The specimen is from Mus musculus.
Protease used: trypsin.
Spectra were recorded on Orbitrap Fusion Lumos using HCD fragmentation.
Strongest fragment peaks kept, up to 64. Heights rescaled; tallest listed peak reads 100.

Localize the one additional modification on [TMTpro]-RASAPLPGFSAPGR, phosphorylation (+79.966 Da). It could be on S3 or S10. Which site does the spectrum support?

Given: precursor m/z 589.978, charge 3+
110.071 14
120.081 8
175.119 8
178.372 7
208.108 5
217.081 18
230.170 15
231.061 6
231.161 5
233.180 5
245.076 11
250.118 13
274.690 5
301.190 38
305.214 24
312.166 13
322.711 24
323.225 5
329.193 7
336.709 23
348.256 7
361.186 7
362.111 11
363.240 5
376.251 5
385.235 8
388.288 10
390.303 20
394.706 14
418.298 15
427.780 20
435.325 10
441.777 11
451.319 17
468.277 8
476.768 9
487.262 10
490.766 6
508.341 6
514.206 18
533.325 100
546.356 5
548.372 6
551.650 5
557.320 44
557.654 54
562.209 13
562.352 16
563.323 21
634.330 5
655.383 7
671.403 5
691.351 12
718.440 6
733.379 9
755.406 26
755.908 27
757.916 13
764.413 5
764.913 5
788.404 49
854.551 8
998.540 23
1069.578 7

S3 bears the modification, and the peptide is [TMTpro]-RAS[Phospho]APLPGFSAPGR. Ion evidence (y(8)++ at 394.706, y(7) at 691.351 and y(10) at 998.540) fits S3, not S10.

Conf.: near certain
Ion assignments: 120.081 (imm(F)); 175.119 (y(1)); 231.161 (b(1)++); 301.190 (b(3)-H3PO4++); 305.214 (cleaved tag); 312.166 (y(3)-NH3); 329.193 (y(3)); 336.709 (b(4)-H3PO4++); 385.235 (b(5)-H3PO4++); 394.706 (y(8)++); 441.777 (b(6)-H3PO4++); 487.262 (y(5)); 490.766 (b(6)++); 557.320 (precursor-H3PO4+++); 557.654 (precursor-H3PO4+++ iso1); 634.330 (y(6)); 691.351 (y(7)); 788.404 (y(8)); 998.540 (y(10)); 1069.578 (y(11))